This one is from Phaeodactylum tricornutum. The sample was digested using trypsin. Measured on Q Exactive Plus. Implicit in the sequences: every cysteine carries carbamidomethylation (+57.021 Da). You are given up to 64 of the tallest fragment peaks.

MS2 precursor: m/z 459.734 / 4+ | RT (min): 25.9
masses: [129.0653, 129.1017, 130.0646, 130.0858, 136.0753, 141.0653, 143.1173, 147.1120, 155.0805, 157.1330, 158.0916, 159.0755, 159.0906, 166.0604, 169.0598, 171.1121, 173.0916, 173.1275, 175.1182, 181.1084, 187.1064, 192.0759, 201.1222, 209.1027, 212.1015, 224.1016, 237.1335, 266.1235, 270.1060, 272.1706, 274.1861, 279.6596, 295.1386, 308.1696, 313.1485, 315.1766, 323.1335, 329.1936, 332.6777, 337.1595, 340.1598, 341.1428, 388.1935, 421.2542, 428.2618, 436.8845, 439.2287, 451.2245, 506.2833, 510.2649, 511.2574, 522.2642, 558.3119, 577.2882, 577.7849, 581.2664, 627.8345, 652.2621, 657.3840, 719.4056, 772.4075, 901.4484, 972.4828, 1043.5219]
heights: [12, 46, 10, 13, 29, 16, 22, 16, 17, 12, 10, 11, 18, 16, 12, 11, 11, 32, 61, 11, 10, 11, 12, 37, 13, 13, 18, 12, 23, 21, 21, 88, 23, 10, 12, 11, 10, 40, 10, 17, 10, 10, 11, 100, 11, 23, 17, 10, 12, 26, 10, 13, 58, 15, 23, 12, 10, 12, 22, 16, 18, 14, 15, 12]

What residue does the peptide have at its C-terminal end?
Arginine [R].

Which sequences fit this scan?
QGTAVAHQAAEDVHFVR
ID confidence: very strong, 99%

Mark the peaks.
175.1182 -> y1+, 274.1861 -> y2+, 421.2542 -> y3+, 558.3119 -> y4+, 279.6596 -> y4++, 657.3840 -> y5+, 329.1936 -> y5++, 772.4075 -> y6+, 901.4484 -> y7+, 451.2245 -> y7++, 972.4828 -> y8+, 1043.5219 -> y9+, 522.2642 -> y9++, 436.8845 -> y11+++, 577.2882 -> y10-H2O++, 577.7849 -> y10-NH3++, 169.0598 -> b2-NH3+, 270.1060 -> b3-NH3+, 340.1598 -> b4-H2O+, 341.1428 -> b4-NH3+, 439.2287 -> b5-H2O+, 510.2649 -> b6-H2O+, 388.1935 -> b8-H2O++, 581.2664 -> b12-H2O++, 158.0916 -> a2+, 141.0653 -> internal-GT-H2O, 143.1173 -> internal-AV-CO, 155.0805 -> internal-TA-H2O, 159.0755 -> internal-GT, 171.1121 -> internal-AV, 173.0916 -> internal-TA, 181.1084 -> internal-AH-CO, 209.1027 -> internal-AH, 237.1335 -> internal-VH, 266.1235 -> internal-HQ, 308.1696 -> internal-VAH, 337.1595 -> internal-AHQ

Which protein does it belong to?
Uncharacterized protein (PTTT1_LOCUS14237, A0A8J9S2C8), residues 7 to 23.

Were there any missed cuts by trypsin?
Count: 0.